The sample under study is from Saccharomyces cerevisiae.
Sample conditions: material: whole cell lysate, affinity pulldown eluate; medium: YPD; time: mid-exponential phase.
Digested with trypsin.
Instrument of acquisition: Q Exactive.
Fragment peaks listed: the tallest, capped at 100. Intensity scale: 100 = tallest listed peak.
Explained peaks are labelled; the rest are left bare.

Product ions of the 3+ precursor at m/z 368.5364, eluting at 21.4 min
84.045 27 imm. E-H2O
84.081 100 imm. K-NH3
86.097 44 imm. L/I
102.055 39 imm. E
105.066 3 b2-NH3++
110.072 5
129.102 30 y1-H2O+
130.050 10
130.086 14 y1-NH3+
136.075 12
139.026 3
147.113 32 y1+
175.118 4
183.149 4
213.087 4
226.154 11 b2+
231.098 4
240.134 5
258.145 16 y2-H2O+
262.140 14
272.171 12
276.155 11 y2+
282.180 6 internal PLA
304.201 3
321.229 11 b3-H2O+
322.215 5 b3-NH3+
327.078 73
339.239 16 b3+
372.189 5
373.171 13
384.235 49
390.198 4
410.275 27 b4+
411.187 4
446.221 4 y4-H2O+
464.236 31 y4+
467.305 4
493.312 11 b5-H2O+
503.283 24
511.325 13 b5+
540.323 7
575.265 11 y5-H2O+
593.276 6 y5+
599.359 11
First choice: KPLATESTEK, 99%
PTMs: none
Molecular formula: C47H82N12O18
Calculated monoisotopic mass: 1102.5870 Da
Intensity explained: 63%
Cleavages seen: 7 of 9
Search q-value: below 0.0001
From protein: Increased sodium tolerance protein 2 (IST2, P38250)